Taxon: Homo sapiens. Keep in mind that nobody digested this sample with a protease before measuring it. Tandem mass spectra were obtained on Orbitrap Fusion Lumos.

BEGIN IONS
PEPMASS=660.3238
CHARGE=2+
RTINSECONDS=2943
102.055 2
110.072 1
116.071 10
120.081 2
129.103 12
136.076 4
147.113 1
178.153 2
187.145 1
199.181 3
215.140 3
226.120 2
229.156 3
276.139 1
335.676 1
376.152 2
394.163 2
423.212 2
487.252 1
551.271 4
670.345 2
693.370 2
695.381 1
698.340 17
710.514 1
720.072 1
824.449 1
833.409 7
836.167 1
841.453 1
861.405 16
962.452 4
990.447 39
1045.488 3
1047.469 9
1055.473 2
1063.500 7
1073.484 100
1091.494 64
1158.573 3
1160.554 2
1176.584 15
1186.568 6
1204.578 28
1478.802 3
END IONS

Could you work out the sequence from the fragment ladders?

The 2+ precursor ion, m/z 660.3238, has neutral mass 1318.633 Da.

We read the b series from the N-terminus, starting from a proton (1.007):
b ion 423.212: +422.205 = a gap, not read here
b ion 551.271: +128.059 = Q
b ion 698.340: +147.069 = F
b ion 861.405: +163.065 = Y
b ion 990.447: +129.042 = E
b ion 1091.494: +101.047 = T
b ion 1204.578: +113.084 = L/I
The gap from the last b ion to the whole peptide (MH+, less water) is 97.05, which corresponds to P

What the steps support is <422.205>QFYETLP; they leave the rest open. Mass does not tell L from I, so L stands for either.

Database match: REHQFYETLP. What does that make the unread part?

Gap 422.205 -> REH (422.203)
Its calculated mass is 1318.631 Da, and the precursor gives 1318.633.

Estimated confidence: 0.99
Peaks accounted for: y1 (116.071), y2 (229.156), b3 (423.212), b4 (551.271), b5 (698.340), b6 (861.405), b7 (990.447), b8 (1091.494), b9 (1204.578), b8-H2O (1073.484), b9-H2O (1186.568), a5 (670.345), a6 (833.409), a7 (962.452), a8 (1063.500), a9 (1176.584), int(TL-CO) (187.145), int(TL) (215.140), int(YET-H2O) (376.152), int(YET) (394.163), immonium E (102.055), immonium H (110.072), immonium F (120.081), immonium Y (136.076)